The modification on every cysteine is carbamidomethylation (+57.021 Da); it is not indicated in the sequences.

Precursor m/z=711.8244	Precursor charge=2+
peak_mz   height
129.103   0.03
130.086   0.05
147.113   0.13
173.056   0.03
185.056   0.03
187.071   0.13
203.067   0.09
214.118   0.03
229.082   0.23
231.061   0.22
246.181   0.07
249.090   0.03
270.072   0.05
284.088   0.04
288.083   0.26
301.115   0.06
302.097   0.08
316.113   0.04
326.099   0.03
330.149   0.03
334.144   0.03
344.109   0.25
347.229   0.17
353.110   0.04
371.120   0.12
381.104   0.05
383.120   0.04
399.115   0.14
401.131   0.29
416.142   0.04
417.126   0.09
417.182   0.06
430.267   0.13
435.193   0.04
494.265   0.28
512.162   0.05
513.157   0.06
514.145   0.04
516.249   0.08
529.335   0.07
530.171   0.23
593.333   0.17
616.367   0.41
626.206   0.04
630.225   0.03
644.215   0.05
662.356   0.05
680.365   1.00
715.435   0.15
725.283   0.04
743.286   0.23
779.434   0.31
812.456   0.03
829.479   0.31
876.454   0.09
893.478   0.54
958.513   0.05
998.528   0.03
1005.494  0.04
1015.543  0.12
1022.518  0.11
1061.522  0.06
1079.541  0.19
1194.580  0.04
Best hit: [Acetyl]-ADDGENVSVM[Oxidation]TVK - 0.99
Modified residues: acetylation on the N-terminus and oxidation on M10; Chemical formula: C57H95N15O25S; Mass error: -0.1 ppm; Intensity explained: 89%; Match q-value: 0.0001; Residues the ladder does not order: A1-D2
Matched peaks: 129.103 (y1-H2O+); 130.086 (y1-NH3+); 147.113 (y1+); 173.056 (internal-DG); 187.071 (internal-GE); 203.067 (internal-DD-CO); 214.118 (internal-NV); 229.082 (b2+); 231.061 (internal-DD); 246.181 (y2+); 249.090 (internal-M[Oxidation]T); 284.088 (internal-DGE-H2O); 288.083 (internal-DDG); 301.115 (internal-GEN); 302.097 (internal-DGE); 316.113 (a3+); 326.099 (b3-H2O+); 334.144 (internal-SVM[Oxidation]); 344.109 (b3+); 347.229 (y3+); 383.120 (b4-H2O+); 401.131 (b4+); 416.142 (internal-DGEN); 417.126 (internal-DDGE); 430.267 (y4-CH4SO+); 435.193 (internal-SVM[Oxidation]T); 494.265 (y4+); 512.162 (b5-H2O+); 529.335 (y5-CH4SO+); 530.171 (b5+); 593.333 (y5+); 616.367 (y6-CH4SO+); 626.206 (b6-H2O+); 644.215 (b6+); 662.356 (y6-H2O+); 680.365 (y6+); 715.435 (y7-CH4SO+); 743.286 (b7+); 779.434 (y7+); 829.479 (y8-CH4SO+); 876.454 (y8-NH3+); 893.478 (y8+); 1005.494 (y9-NH3+); 1015.543 (y10-CH4SO+); 1022.518 (y9+); 1061.522 (y10-H2O+); 1079.541 (y10+)

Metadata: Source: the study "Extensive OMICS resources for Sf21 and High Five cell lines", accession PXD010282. Organisms in this study: Spodoptera frugiperda and Trichoplusia ni. Conditions of this sample: strain: High Five; material: cells; extract: tryptic peptides, high pH reversed-phase prefractionated; method: MaxQuant Andromeda peak list, HCD FTMS. Proteolysis was carried out with trypsin. Fragments with a clear isotope pattern were recalculated as singly charged ions.